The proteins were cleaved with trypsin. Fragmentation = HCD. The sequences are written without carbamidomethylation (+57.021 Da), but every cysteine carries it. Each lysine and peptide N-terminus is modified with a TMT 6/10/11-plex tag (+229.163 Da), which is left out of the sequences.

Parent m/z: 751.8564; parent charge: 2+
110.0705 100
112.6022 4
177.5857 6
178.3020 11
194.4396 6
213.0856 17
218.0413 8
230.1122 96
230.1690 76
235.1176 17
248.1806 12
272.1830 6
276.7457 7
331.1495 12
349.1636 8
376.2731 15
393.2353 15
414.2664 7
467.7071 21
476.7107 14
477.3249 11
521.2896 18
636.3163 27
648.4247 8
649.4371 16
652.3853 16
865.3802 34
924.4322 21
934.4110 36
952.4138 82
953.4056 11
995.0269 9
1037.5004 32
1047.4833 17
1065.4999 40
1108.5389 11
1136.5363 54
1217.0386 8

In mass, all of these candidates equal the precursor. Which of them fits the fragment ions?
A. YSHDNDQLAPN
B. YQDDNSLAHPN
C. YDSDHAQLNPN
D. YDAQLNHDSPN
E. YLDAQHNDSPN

Choice B (YQDDNSLAHPN).

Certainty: confident
Peak labels: 110.0705: immonium H, 213.0856: y2-NH3, 230.1122: y2, 230.1690: tag ion, 235.1176: int HP, 393.2353: b1, 521.2896: b2, 636.3163: b3, 865.3802: b5, 934.4110: b6-H2O, 952.4138: b6, 1037.5004: a7, 1047.4833: b7-H2O, 1065.4999: b7, 1108.5389: a8, 1136.5363: b8